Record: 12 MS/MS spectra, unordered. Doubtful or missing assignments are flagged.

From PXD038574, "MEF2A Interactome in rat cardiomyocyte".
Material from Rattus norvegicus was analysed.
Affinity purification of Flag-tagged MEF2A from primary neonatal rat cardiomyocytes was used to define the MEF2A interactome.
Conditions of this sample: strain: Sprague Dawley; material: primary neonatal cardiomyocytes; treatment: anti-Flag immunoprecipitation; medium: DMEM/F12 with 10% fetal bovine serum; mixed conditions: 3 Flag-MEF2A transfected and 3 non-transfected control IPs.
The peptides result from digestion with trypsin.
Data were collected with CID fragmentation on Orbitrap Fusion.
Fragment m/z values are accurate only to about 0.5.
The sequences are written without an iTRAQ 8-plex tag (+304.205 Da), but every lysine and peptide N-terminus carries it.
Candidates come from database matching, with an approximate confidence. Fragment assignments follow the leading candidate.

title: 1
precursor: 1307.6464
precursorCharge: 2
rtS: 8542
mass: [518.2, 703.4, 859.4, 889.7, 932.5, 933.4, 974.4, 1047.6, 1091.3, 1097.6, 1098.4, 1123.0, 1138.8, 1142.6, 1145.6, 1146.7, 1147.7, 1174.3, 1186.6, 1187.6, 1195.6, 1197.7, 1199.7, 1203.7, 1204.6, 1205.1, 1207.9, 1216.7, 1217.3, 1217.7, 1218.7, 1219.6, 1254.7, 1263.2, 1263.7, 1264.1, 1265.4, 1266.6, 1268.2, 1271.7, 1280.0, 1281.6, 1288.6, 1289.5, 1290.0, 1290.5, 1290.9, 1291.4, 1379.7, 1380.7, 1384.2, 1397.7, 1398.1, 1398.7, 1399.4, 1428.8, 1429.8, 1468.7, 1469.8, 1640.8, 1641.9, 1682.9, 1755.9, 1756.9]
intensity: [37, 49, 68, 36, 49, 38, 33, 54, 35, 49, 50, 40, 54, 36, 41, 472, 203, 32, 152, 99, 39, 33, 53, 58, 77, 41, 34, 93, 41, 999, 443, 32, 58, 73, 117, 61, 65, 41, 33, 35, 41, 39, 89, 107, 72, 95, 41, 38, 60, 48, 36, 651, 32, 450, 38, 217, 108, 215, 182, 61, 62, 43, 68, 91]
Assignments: y5 = 518.2 | y8 +PED = 859.4 | y9 +D = 974.4 | y11 +PD = 1186.6 | y13 +PN = 1397.7 | y14 +A = 1468.7 | y16 +DV = 1682.9 | b4 = 703.4 | b6 +TQ = 932.5 | b7 +D = 1047.6 | b8 +V = 1146.7 | b9 +A = 1217.7 | b11 +PN = 1428.8 | b13 +PD = 1640.8 | b14 +D = 1755.9 | y13-H2O = 1379.7 | b9-H2O = 1199.7 | b8 isotope = 1147.7 | y11 isotope = 1187.6 | b9 isotope = 1218.7 | b11 isotope = 1429.8 | y14 isotope = 1469.8 | b13 isotope = 1641.9 | b14 isotope = 1756.9
Match: AEVVTQDVAPNPDDPEDFPALA [fairly confident, 90%]

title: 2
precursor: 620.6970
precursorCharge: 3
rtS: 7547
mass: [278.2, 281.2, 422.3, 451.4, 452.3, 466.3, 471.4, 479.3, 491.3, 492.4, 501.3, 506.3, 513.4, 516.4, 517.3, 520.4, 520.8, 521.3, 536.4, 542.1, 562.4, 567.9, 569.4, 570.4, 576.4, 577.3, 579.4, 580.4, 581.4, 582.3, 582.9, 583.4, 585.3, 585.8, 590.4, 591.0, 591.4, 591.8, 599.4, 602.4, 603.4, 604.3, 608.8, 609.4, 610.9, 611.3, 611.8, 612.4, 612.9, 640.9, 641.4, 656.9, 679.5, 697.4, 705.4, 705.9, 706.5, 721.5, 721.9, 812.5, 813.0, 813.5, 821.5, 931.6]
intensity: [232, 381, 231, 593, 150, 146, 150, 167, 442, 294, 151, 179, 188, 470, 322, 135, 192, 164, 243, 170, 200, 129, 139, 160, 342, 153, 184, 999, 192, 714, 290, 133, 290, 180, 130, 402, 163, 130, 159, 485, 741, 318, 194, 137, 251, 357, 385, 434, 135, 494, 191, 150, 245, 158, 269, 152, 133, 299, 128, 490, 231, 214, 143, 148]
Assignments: y1 +K = 451.4 | y2 +E = 580.4 | y3 +V = 679.5 | y7++ = 570.4 | b4 = 721.5 | b6 +PI = 931.6 | b6++ = 466.3 | b8++ +SY = 591.4 | b9++ +V = 640.9 | b10++ +E = 705.4 | y1 isotope = 452.3 | y2 isotope = 581.4
Match: VGIFPISYVEK [fairly confident, 90%]

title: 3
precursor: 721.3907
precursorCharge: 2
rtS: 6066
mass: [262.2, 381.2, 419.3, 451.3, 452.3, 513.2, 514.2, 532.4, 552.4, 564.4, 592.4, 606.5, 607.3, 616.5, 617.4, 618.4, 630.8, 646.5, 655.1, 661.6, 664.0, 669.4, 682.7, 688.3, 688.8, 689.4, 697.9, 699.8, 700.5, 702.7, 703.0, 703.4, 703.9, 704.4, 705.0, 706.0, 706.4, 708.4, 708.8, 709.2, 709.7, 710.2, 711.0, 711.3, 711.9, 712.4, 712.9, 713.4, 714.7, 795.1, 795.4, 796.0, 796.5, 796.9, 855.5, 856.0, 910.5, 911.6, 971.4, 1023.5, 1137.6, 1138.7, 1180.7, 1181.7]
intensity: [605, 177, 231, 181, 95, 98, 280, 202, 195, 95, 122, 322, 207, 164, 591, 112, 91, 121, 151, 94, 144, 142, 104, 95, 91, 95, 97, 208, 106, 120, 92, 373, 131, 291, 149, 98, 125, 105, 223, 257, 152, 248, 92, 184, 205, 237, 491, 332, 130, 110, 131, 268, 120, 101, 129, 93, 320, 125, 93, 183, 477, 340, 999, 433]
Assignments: y2 +SR = 262.2 | y5 +MVD = 607.3 | y6 +V = 706.4 | y8 +GF = 910.5 | y9 +I = 1023.5 | b1 +N = 419.3 | b2 +I = 532.4 | b8 = 1180.7 | y6-H2O = 688.3 | a4 = 708.4 | prec-H2O++ = 712.4 | y8 isotope = 911.6 | b8 isotope = 1181.7
Match: NIGFVMVDSR [fairly confident, 95%]

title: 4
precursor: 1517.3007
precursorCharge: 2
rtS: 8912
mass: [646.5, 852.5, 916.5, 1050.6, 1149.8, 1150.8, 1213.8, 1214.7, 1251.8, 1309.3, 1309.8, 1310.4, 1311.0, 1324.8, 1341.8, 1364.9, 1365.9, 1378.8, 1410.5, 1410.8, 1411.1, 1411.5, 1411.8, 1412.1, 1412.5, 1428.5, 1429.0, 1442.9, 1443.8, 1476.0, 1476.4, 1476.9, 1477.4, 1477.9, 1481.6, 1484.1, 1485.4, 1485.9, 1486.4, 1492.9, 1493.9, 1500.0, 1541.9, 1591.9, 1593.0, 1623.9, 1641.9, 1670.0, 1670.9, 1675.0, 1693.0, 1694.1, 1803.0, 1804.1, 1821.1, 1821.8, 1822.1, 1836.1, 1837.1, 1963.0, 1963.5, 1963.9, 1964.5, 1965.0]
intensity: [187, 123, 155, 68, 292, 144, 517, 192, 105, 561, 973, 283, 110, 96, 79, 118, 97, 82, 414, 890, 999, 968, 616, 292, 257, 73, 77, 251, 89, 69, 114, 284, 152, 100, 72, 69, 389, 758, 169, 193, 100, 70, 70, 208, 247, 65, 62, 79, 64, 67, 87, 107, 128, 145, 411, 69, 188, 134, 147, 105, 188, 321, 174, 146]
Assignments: y5 = 916.5 | y8 +PTV = 1213.8 | y9 +Q = 1341.8 | y10 +T = 1442.9 | y11 +V = 1541.9 | y12 +Q = 1670.0 | b3 +LLD = 646.5 | b7 = 1050.6 | b9 +SN = 1251.8 | b10 +L = 1364.9 | b11 +Q = 1492.9 | b12 +V = 1591.9 | b13 +T = 1693.0 | b14 +Q = 1821.1 | y9-NH3 = 1324.8 | b11-NH3 = 1476.0 | b13-H2O = 1675.0 | b14-H2O = 1803.0 | y8 isotope = 1214.7 | b10 isotope = 1365.9 | y10 isotope = 1443.8 | b11 isotope = 1493.9 | b12 isotope = 1593.0 | y12 isotope = 1670.9 | b13 isotope = 1694.1
Match: LLDFGSLSNLQVTQPTVGM[Oxidation]NFK [fairly confident, 90%]

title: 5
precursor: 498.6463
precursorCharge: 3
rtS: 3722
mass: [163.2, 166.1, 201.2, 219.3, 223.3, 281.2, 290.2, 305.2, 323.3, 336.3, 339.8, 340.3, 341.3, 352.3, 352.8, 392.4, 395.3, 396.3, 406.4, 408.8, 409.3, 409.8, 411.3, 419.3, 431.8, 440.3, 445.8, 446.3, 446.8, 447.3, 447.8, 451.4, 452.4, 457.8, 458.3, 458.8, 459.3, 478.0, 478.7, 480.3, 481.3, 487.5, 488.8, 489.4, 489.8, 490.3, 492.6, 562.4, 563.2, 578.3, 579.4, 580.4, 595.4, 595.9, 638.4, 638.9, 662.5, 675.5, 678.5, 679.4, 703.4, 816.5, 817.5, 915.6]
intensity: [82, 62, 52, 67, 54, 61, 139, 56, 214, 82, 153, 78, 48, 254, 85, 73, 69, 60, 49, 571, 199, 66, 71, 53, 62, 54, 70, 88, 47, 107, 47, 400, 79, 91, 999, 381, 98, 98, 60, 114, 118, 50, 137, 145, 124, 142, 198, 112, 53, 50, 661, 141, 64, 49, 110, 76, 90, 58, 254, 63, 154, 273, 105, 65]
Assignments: y1 +K = 451.4 | y2 +Q = 579.4 | y2++ = 290.2 | y3 +V = 678.5 | y3++ = 339.8 | y5++ +AL = 431.8 | b4 = 703.4 | b4++ = 352.3 | b5 +L = 816.5 | b5++ = 408.8 | b6 +V = 915.6 | b6++ = 458.3 | y2-NH3 = 562.4 | y1 isotope = 452.4 | y2-NH3 isotope = 563.2 | y2 isotope = 580.4 | y3 isotope = 679.4 | b5 isotope = 817.5
Match: AQQALVQK [confident, 99%]

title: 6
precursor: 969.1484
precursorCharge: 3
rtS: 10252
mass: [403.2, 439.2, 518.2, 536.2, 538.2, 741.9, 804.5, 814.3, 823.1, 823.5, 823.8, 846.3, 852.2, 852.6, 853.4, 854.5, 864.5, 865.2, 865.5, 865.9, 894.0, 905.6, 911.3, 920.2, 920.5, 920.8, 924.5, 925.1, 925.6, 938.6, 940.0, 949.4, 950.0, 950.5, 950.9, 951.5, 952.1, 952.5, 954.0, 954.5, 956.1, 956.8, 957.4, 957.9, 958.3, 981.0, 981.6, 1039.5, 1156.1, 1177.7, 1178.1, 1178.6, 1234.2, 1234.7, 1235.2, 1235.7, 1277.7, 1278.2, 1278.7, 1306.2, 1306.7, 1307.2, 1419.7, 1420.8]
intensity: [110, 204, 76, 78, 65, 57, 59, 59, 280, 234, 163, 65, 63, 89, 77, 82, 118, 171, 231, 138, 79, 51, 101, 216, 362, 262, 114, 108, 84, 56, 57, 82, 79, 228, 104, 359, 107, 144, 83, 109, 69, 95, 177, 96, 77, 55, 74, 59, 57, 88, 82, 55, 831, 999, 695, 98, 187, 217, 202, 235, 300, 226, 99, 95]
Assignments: y4 = 439.2 | y12 = 1419.7 | b14++ = 894.0 | b15++ +D = 951.5 | b19++ = 1177.7 | b20++ +I = 1234.2 | b21++ +S = 1277.7 | b22++ +G = 1306.2 | b5-H2O = 814.3 | a5 = 804.5 | y12 isotope = 1420.8
Match: GVEIEGPLSAQTNWDIAHMISGFE [tentative, 60%]; alternatively other [tentative, 40%]

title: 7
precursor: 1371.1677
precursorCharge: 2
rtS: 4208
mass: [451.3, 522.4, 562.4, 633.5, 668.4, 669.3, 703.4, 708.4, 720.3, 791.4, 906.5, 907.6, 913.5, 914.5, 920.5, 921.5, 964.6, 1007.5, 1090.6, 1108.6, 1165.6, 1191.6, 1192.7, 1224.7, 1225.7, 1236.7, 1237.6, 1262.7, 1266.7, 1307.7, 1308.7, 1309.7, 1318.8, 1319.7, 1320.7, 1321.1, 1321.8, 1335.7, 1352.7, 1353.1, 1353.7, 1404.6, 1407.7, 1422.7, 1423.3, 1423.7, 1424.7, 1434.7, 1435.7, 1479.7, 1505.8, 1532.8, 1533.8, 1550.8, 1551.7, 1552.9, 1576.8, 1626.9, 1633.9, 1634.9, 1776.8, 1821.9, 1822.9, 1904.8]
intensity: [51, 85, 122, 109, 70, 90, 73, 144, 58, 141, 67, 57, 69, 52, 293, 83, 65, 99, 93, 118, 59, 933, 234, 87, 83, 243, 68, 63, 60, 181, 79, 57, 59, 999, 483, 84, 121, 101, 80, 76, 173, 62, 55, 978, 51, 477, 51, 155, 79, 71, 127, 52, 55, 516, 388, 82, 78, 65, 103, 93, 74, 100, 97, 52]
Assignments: y1 +K = 451.3 | y2 +A = 522.4 | y4 +GE = 708.4 | y8 = 1191.6 | y9 +A = 1262.7 | y10 +G = 1319.7 | y11 +D = 1434.7 | y12 +A = 1505.8 | y13 +A = 1576.8 | y14 +G = 1633.9 | y16 +ST = 1821.9 | b3 +AGE = 562.4 | b5 +AS = 720.3 | b6 +A = 791.4 | b7 +E = 920.5 | b8 +S = 1007.5 | b9 +T = 1108.6 | b10 +G = 1165.6 | b11 +A = 1236.7 | b12 +A = 1307.7 | b13 +D = 1422.7 | b14 +G = 1479.7 | b15 +A = 1550.8 | b18 +PQE = 1904.8 | b5-NH3 = 703.4 | b9-H2O = 1090.6 | b13-H2O = 1404.6 | b15-H2O = 1532.8 | b4 or y3-H2O = 633.5 | b7 isotope = 921.5 | y8 isotope = 1192.7 | b11 isotope = 1237.6 | b12 isotope = 1308.7 | y10 isotope = 1320.7 | y11 isotope = 1435.7 | b15 isotope = 1551.7 | y14 isotope = 1634.9 | y16 isotope = 1822.9
Match: AGEASAESTGAADGAPQEEGEAK [confident, 99%]

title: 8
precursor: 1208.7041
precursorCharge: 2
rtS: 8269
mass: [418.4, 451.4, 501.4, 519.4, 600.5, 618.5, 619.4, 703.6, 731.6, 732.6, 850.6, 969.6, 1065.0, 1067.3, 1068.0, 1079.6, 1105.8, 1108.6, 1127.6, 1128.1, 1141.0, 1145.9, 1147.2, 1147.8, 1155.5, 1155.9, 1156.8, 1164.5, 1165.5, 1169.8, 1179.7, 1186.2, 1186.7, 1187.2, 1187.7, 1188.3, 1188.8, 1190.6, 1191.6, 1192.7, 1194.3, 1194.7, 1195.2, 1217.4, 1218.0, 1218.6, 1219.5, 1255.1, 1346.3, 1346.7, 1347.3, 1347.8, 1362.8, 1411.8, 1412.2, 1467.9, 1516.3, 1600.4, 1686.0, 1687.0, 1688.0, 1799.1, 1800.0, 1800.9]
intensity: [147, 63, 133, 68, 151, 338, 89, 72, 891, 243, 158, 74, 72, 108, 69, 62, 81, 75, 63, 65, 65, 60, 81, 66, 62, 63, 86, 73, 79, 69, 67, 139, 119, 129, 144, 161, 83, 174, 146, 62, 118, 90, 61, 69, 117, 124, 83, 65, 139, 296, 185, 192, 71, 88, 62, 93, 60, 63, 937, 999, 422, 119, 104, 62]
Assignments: y1 +K = 451.4 | y5 = 850.6 | y10 = 1362.8 | y13 +PPE = 1686.0 | y14 +L = 1799.1 | b1 +L = 418.4 | b2 +T = 519.4 | b3 +V = 618.5 | b4 +L = 731.6 | b2-H2O = 501.4 | b3-H2O = 600.5 | a4 = 703.6 | b3 isotope = 619.4 | b4 isotope = 732.6 | y13 isotope = 1687.0 | y14 isotope = 1800.0
Match: LTVLPPELGNLDLTGQK [confident, 99%]

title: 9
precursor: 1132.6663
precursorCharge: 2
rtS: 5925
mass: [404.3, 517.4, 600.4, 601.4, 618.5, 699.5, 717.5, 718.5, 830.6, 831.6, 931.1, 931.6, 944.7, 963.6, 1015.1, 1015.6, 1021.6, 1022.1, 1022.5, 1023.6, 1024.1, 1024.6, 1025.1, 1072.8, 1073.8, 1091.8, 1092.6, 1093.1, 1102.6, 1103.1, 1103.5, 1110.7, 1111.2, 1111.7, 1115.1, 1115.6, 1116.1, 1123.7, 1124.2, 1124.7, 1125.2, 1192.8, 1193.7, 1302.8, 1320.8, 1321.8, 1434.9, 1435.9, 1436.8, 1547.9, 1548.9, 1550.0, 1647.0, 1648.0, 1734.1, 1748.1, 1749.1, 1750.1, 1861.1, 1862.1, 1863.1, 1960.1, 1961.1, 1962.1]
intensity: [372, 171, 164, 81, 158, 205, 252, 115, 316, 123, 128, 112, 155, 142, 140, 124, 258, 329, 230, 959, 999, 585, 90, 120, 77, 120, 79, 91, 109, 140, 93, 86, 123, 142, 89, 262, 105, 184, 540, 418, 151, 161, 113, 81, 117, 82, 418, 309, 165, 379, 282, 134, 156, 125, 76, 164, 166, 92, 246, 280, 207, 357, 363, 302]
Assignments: y5 = 963.6 | y6 +Q = 1091.8 | y7 +T = 1192.8 | y8 +Q = 1320.8 | y9 +N = 1434.9 | y10 +I = 1547.9 | y11 +V = 1647.0 | y12 +T = 1748.1 | y13 +L = 1861.1 | y13++ = 931.1 | b1 +V = 404.3 | b2 +L = 517.4 | b3 +T = 618.5 | b4 +V = 717.5 | b5 +I = 830.6 | b6 +N = 944.7 | b7 +Q = 1072.8 | b10 +TQK = 1734.1 | y8-H2O = 1302.8 | b3-H2O = 600.4 | b4-H2O = 699.5 | b12-NH3 = 1960.1 | prec-H2O++ = 1123.7 | b3-H2O isotope = 601.4 | b4 isotope = 718.5 | b5 isotope = 831.6 | y6 isotope = 1092.6 | y7 isotope = 1193.7 | y8 isotope = 1321.8 | y9 isotope = 1435.9 | y10 isotope = 1548.9 | y11 isotope = 1648.0 | y12 isotope = 1749.1 | y13 isotope = 1862.1 | b12-NH3 isotope = 1961.1
Match: VLTVINQTQKENLR [confident, 99%]

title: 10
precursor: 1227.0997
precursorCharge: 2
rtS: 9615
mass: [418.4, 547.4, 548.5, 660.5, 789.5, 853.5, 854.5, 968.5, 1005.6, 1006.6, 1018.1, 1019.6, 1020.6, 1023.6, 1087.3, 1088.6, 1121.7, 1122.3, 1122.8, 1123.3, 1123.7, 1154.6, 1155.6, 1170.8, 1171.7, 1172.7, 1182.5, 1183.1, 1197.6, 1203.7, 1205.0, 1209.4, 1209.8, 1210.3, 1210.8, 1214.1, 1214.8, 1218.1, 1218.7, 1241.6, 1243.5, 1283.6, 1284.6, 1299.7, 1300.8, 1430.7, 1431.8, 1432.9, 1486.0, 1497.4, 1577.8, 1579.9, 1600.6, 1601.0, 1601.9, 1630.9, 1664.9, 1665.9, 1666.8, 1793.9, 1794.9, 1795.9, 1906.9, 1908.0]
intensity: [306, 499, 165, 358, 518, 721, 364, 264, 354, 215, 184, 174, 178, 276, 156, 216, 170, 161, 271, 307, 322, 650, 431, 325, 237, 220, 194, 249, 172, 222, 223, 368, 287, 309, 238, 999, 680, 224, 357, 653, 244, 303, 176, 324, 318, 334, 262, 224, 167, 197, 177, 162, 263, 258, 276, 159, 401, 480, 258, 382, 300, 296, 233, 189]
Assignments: y7 = 853.5 | y8 +D = 968.5 | y10 +GE = 1154.6 | y11 +E = 1283.6 | y12 +F = 1430.7 | y13 +F = 1577.8 | y14 +S = 1664.9 | y15 +E = 1793.9 | y16 +I = 1906.9 | b1 +I = 418.4 | b2 +E = 547.4 | b3 +I = 660.5 | b4 +E = 789.5 | b6 +SF = 1023.6 | b7 +F = 1170.8 | b8 +E = 1299.7 | b6-H2O = 1005.6 | prec-H2O++ = 1218.1 | b2 isotope = 548.5 | y7 isotope = 854.5 | b6-H2O isotope = 1006.6 | y10 isotope = 1155.6 | b7 isotope = 1171.7 | y11 isotope = 1284.6 | b8 isotope = 1300.8 | y12 isotope = 1431.8 | y14 isotope = 1665.9 | y15 isotope = 1794.9 | y16 isotope = 1908.0
Match: IEIESFFEGEDFSETLTR [confident, 99%]

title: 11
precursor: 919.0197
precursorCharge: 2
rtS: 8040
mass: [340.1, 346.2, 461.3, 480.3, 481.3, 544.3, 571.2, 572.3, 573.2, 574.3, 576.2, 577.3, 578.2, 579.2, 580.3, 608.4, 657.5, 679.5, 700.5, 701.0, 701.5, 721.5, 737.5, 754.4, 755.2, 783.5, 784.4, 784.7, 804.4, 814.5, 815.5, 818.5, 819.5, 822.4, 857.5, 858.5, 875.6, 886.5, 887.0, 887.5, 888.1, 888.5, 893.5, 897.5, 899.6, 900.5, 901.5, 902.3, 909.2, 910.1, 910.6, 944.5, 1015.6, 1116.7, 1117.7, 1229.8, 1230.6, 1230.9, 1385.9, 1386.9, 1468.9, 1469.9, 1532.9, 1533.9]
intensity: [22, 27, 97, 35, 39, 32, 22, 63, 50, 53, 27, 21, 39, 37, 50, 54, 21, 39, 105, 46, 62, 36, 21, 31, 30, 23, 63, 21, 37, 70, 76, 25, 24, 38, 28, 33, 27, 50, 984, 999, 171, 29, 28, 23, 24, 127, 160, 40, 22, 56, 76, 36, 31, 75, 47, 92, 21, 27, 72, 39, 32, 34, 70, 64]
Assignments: y9 = 857.5 | y10 +S = 944.5 | y11 +A = 1015.6 | y12 +T = 1116.7 | y13 +I = 1229.8 | y15 +GV = 1385.9 | b3 +M[Oxidation]GV = 608.4 | b4 +I = 721.5 | b5 +T = 822.4 | b6 +A = 893.5 | y8-NH3 = 783.5 | b5-H2O = 804.4 | b6-H2O = 875.6 | a2 = 481.3 | a3 = 580.3 | prec-H2O++ = 910.1 | y12 isotope = 1117.7 | y15 isotope = 1386.9
Match: M[Oxidation]GVITASGLAGLLSAR [fairly confident, 90%]

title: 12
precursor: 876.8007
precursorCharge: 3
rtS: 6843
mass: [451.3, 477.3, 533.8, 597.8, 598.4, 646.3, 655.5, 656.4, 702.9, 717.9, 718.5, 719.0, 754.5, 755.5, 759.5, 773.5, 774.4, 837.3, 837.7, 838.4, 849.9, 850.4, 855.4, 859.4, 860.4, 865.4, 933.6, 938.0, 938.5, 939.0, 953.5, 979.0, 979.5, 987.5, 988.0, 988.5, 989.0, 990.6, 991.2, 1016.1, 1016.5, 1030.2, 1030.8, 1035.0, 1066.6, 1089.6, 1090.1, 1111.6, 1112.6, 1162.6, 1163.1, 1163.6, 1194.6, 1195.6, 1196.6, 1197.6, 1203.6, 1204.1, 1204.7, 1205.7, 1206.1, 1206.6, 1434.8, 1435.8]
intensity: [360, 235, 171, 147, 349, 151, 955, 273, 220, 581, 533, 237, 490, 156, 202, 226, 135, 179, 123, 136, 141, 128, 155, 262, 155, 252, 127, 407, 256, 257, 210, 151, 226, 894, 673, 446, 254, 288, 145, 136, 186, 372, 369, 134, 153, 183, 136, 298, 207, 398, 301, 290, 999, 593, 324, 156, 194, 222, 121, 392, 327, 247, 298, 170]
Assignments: y1 +K = 451.3 | y2 +F = 598.4 | y3 +G = 655.5 | y4 +V = 754.5 | y7 +DNQ = 1111.6 | y10 +PLL = 1434.8 | y10++ = 717.9 | y15++ = 991.2 | b8 = 953.5 | b9 +L = 1066.6 | b10 +Q = 1194.6 | b10++ = 597.8 | b11++ +P = 646.3 | b12++ +L = 702.9 | b13++ +L = 759.5 | b16++ +DNQ = 938.0 | b17++ +V = 987.5 | b18++ +G = 1016.5 | y6-NH3 = 979.5 | b19++ or y18-H2O++ = 1089.6 | y3 isotope = 656.4 | y4 isotope = 755.5 | y7 isotope = 1112.6 | b10 isotope = 1195.6 | y10 isotope = 1435.8
Match: AGGSASAM[Oxidation]LQPLLDNQVGFK [fairly confident, 90%]